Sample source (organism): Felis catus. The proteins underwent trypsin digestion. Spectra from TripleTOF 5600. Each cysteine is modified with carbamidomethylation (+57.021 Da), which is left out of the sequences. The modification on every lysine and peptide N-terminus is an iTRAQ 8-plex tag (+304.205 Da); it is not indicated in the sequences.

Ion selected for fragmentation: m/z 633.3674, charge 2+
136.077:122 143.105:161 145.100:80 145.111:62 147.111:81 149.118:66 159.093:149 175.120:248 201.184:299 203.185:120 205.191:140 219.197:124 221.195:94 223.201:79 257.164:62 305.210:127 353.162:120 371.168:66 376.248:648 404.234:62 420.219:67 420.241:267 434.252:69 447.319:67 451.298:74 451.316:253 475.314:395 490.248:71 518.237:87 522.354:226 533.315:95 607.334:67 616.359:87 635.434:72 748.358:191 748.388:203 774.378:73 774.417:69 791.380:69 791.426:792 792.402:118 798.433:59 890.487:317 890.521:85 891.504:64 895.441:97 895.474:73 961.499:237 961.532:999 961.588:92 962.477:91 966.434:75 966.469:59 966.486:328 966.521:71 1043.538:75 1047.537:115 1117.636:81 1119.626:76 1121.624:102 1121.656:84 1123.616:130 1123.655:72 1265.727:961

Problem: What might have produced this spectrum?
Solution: AVPSWFVR
Reliability: near certain, 98%

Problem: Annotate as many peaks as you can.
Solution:
* 175.12 = y1
* 607.33 = y4
* 791.43 = y6
* 890.49 = y7
* 376.25 = b1
* 475.31 = b2
* 257.16 = y2-NH3
* 404.23 = y3-NH3
* 774.38 = y6-NH3
* 447.32 = a2
* 1265.73 = precursor
* 353.16 = int. PSW-H2O
* 371.17 = int. PSW
* 518.24 = int. PSWF
* 159.09 = immonium W
* 305.21 = intact tag

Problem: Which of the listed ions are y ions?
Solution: y1, y4, y6 and y7.

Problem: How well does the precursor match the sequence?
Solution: Expected m/z 633.3690; deviation -2.6 ppm.